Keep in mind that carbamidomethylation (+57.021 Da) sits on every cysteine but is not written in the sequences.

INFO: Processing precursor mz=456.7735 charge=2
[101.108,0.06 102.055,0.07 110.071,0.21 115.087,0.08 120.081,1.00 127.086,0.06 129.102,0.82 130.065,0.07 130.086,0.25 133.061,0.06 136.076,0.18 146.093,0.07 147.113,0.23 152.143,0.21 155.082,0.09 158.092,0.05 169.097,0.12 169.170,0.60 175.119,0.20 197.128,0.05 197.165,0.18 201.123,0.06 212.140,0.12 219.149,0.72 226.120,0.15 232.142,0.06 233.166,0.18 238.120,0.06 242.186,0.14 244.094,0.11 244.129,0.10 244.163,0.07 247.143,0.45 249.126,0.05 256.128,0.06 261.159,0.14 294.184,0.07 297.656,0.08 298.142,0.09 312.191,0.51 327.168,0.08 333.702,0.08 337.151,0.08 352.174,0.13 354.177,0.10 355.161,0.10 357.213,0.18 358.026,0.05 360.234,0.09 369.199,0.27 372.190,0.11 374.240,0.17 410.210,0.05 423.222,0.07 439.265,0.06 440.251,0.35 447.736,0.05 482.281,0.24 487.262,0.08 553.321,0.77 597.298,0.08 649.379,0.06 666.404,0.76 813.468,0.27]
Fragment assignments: y1 at 175.119; y2 at 232.142; y3 at 369.199; y4 at 482.281; y5 at 553.321; y6 at 666.404; y6++ at 333.702; y7 at 813.468; b2 at 247.143; b3 at 360.234; y1-NH3 at 158.092; y3-NH3 at 352.174; y6-NH3 at 649.379; a2 at 219.149; internal FI-CO at 233.166; internal FI at 261.159; H immonium at 110.071; F immonium at 120.081
Suggested sequence: VFIALHGR
Confidence: confident
Not ruled out: none found
Modifications: none; Calculated mass: 911.5341 Da; Mass error: -1.8 ppm; From protein: D-alanine--D-alanine ligase (ddl, Q1LIM8); Species: Cupriavidus metallidurans; Observed mass: 911.532 Da; Order not shown by the fragments: none

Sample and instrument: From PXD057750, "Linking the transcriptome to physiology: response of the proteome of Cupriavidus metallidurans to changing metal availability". Sampled organism(s): Cupriavidus metallidurans CH34. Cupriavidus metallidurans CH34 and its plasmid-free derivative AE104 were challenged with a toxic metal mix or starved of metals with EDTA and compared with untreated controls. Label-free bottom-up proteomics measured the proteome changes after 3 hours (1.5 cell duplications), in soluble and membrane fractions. Sample conditions: medium: Tris-buffered mineral salt medium with sodium gluconate. Peptides were produced with trypsin as the protease. Mass spectrometer Orbitrap Exploris 480, fragmentation HCD.